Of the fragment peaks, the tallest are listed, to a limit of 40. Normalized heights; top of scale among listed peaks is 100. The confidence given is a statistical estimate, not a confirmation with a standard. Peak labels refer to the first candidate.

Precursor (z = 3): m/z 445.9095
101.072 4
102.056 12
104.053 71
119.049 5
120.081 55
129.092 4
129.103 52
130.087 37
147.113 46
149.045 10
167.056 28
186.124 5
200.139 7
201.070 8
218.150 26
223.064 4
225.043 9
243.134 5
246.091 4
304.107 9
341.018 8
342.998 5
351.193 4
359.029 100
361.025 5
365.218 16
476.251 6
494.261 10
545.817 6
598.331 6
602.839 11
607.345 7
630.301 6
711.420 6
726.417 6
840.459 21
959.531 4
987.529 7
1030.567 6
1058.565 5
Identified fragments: 147.113 [y1 +K] | 218.150 [y2 +A] | 365.218 [y3 +F] | 494.261 [y4 +E] | 607.345 [y5 +L] | 545.817 [y9++] | 602.839 [y10++ +N] | 246.091 [b2 +MN] | 630.301 [b5 +VRE] | 129.103 [y1-H2O] | 130.087 [y1-NH3] | 200.139 [y2-H2O] | 476.251 [y4-H2O] | 243.134 [int LE] | 102.056 [imm. E] | 104.053 [imm. M] | 120.081 [imm. F]
Assignment: MNVREVLEFAK
Est. probability: 99%
Formula: C59H98N16O17S; Monoisotopic mass: 1334.7017 Da; Precursor error: +3.7 ppm; Matched intensity: 58%; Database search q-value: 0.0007; Precursor neutral mass: 1334.707 Da

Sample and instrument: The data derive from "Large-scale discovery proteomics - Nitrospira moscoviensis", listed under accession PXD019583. Sample: Nitrospira moscoviensis. Recorded for this sample: strain: M-1; genome: NZ_CP011801.1; material: cells; medium: NOB mineral salts medium with nitrite; setting: membrane bioreactor, steady state; extract: membrane protein fraction (DDM solubilised). Enzyme used for proteolysis: trypsin. Note that the instrument was Q Exactive.